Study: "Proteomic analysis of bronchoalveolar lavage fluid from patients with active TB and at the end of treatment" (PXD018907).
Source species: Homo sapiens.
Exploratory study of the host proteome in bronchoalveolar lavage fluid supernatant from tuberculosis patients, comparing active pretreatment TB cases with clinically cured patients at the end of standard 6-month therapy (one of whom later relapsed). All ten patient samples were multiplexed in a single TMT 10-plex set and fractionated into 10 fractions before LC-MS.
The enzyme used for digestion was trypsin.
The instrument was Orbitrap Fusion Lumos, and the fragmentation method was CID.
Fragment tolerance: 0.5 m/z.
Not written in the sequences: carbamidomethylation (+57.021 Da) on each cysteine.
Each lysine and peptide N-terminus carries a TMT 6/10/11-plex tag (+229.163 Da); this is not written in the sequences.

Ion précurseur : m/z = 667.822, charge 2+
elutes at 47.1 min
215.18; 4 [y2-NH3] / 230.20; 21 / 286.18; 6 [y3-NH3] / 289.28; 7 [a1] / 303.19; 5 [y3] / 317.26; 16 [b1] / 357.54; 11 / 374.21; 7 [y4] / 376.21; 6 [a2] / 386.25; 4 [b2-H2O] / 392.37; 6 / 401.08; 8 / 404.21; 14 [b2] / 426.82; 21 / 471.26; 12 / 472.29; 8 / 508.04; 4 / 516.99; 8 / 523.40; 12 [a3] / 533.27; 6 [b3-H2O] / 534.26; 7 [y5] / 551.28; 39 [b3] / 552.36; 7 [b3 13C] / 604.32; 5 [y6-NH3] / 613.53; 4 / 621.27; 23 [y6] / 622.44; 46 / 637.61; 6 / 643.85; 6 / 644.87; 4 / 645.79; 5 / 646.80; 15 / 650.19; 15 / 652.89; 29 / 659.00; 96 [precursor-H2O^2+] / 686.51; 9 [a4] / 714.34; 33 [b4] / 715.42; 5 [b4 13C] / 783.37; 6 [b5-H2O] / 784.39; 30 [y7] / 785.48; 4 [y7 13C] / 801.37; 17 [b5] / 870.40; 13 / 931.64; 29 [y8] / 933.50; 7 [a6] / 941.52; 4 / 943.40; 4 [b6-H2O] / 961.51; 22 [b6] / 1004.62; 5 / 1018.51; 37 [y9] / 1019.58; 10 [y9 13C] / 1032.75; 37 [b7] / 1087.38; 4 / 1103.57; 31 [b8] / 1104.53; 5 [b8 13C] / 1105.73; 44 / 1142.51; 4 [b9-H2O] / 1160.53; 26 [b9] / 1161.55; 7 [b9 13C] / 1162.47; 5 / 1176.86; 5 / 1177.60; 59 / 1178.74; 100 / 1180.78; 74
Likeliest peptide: SSFYSCAAGR, near certain, 99%
PTMs: only the fixed ones; Formula: C54[13C]4H88N15[15N]O18S; Backbone bonds with an ion: 9 of 9; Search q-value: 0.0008; Order not shown by the fragments: none